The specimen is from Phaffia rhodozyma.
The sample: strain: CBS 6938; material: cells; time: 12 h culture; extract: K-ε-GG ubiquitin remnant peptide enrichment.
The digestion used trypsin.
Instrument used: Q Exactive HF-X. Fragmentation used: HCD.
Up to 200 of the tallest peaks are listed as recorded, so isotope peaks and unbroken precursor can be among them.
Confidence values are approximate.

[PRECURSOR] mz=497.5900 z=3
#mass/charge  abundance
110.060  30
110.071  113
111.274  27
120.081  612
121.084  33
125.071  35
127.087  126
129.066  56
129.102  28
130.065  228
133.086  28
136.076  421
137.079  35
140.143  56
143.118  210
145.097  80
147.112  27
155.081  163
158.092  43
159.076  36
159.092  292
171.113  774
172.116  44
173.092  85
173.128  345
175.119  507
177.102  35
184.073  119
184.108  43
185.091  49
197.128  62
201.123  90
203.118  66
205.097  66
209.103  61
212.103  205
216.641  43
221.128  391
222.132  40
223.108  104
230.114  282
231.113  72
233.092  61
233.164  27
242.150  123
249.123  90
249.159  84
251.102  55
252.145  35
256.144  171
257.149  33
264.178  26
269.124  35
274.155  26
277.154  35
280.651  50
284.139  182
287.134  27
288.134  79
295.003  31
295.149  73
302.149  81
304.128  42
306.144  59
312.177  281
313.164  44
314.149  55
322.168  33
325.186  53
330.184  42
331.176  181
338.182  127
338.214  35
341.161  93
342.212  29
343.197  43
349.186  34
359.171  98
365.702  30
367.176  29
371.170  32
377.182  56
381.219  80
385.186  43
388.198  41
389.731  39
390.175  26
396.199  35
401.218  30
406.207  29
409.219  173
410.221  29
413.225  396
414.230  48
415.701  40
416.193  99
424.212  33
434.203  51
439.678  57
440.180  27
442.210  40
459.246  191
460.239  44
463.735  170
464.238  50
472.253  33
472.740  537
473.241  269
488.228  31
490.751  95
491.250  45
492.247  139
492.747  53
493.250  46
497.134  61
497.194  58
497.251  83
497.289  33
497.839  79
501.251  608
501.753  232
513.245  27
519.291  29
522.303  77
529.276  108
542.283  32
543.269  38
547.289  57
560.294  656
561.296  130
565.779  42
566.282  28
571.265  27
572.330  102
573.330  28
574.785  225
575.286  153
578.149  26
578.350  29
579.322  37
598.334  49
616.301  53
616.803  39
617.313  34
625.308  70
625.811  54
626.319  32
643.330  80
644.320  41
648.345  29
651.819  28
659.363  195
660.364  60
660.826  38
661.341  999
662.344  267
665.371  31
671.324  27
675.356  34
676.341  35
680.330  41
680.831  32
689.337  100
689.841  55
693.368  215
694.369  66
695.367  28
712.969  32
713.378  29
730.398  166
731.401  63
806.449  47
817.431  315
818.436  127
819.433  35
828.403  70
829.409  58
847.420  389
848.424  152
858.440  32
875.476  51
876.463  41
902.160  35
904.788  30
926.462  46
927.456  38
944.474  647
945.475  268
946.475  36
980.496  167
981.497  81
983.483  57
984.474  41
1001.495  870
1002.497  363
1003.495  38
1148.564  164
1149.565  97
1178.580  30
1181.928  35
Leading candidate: LGATFGPWTFTHR
Estimated confidence: very high
PTMs: none; Formula: C71H99N19O17; Calculated mass: 1489.7466 Da; Precursor error: +1.0 ppm; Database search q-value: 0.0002; Species: Phaffia rhodozyma
Assignments:
175.12: y1
312.18: y2
413.23: y3
560.29: y4
280.65: y4++
661.34: y5
331.18: y5++
847.42: y6
424.21: y6++
944.47: y7
472.74: y7++
1001.50: y8
501.25: y8++
1148.56: y9
574.79: y9++
625.31: y10++
660.83: y11++
689.34: y12++
171.11: b2
242.15: b3
343.20: b4
547.29: b6
158.09: y1-NH3
295.15: y2-NH3
396.20: y3-NH3
542.28: y4-H2O
543.27: y4-NH3
643.33: y5-H2O
644.32: y5-NH3
322.17: y5-H2O++
415.70: y6-NH3++
926.46: y7-H2O
463.74: y7-H2O++
983.48: y8-H2O
984.47: y8-NH3
492.25: y8-H2O++
565.78: y9-H2O++
616.30: y10-H2O++
651.82: y11-H2O++
680.33: y12-H2O++
325.19: b4-H2O
472.25: b5-H2O
529.28: b6-H2O
143.12: a2
519.29: a6
127.09: GP-CO internal
129.07: GA internal
145.10: AT-CO internal
155.08: GP internal
173.09: AT internal
177.10: FG-CO internal
205.10: FG internal
212.10: GAT-H2O internal
221.13: TF-CO internal
230.11: GAT internal
231.11: TF-H2O internal
249.12: TF internal
256.14: PW-CO internal
284.14: PW internal
288.13: WT internal
302.15: FGP internal
306.14: TFG internal
341.16: GPW internal
367.18: PWT-H2O internal
377.18: GATF internal
385.19: PWT internal
442.21: GPWT internal
488.23: FGPW internal
110.07: imm(H)
120.08: imm(F)
159.09: imm(W)
121.08: imm(F) isotope
172.12: b2 isotope
222.13: TF-CO internal isotope
257.15: PW-CO internal isotope
414.23: y3 isotope
464.24: y7-H2O++ isotope
473.24: y7++ isotope
492.75: y8-H2O++ isotope
493.25: y8-H2O++ 2nd isotope
501.75: y8++ isotope
561.30: y4 isotope
566.28: y9-H2O++ isotope
575.29: y9++ isotope
616.80: y10-H2O++ isotope
625.81: y10++ isotope
662.34: y5 isotope
680.83: y12-H2O++ isotope
689.84: y12++ isotope
848.42: y6 isotope
945.48: y7 isotope
946.48: y7 2nd isotope
1002.50: y8 isotope
1003.50: y8 2nd isotope
1149.57: y9 isotope